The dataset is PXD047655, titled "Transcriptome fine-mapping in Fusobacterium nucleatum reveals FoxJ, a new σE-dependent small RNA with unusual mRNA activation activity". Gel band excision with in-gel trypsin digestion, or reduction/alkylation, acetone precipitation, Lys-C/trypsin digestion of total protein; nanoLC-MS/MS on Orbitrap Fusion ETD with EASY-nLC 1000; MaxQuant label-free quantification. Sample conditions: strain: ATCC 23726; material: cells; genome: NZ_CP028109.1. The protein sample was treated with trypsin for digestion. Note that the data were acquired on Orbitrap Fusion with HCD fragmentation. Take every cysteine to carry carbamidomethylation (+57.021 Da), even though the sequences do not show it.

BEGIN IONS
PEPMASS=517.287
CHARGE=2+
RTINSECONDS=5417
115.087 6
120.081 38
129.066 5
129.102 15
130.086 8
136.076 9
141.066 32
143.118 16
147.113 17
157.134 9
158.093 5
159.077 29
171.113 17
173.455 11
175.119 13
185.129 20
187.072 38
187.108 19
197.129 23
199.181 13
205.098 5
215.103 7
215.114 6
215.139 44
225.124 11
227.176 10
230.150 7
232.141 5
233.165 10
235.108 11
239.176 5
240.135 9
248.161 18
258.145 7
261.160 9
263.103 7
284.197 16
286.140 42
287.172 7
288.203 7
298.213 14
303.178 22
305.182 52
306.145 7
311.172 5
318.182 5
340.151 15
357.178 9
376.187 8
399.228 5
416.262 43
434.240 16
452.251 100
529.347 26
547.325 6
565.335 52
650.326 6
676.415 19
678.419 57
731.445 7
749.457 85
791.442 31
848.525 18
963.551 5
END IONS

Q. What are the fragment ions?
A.
- 175.12: y1 +R
- 232.14: y2 +G
- 303.18: y3 +A
- 416.26: y4 +I
- 529.35: y5 +I
- 676.42: y6 +F
- 791.44: y7 +D
- 158.09: y1-NH3
- 215.11: y2-NH3
- 225.12: b2-H2O
- 340.15: b3-H2O
- 215.14: a2
- 298.21: internal-IIA
- 376.19: internal-IDF
- 120.08: Imm-F

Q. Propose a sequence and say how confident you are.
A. EIDFIIAGR 99%
Another precursor seems to contribute: ADVALIFGTK/2 at m/z 517.80, with y1 147.11, b2 187.07, y2 248.16, b3 286.14, y3 305.18, b4 357.18, y4 452.25, y5 565.34, y6 678.42, y7 749.46, y8 848.53, y9 963.55